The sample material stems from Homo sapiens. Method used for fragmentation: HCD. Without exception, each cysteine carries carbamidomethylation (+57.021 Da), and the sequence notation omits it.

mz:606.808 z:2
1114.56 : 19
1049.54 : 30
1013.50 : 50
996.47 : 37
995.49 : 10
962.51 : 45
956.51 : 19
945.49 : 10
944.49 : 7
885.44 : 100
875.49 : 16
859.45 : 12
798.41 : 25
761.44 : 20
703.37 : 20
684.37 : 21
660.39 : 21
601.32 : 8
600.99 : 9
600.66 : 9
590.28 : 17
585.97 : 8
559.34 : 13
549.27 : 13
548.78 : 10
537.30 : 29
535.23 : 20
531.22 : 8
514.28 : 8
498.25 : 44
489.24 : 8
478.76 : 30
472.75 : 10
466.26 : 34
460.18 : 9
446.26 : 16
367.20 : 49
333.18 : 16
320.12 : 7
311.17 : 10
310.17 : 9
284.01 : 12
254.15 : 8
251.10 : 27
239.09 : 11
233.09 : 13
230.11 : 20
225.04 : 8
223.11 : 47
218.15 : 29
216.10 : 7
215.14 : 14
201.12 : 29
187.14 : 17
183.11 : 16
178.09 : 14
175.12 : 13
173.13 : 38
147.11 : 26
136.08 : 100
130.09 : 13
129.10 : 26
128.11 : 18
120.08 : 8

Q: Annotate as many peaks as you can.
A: y(1)-H2O = 129.10, y(1)-NH3 = 130.09, imm. Y = 136.08, y(1) = 147.11, y(2)-NH3 = 201.12, y(2) = 218.15, a(2) = 223.11, b(2)-H2O = 233.09, b(2) = 251.10, b(3)-H2O = 320.12, y(3) = 333.18, y(4) = 446.26, y(9)-H2O 2+ = 472.75, y(5) = 559.34, y(6) = 660.39, y(7) = 761.44, y(8) = 875.49, y(9)-NH3 = 945.49, y(9) = 962.51, y(10) = 1049.54

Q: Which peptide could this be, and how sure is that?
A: YSSNTTLLDAK - 99%

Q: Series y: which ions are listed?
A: y1, y2, y3, y4, y5, y6, y7, y8, y9 and y10.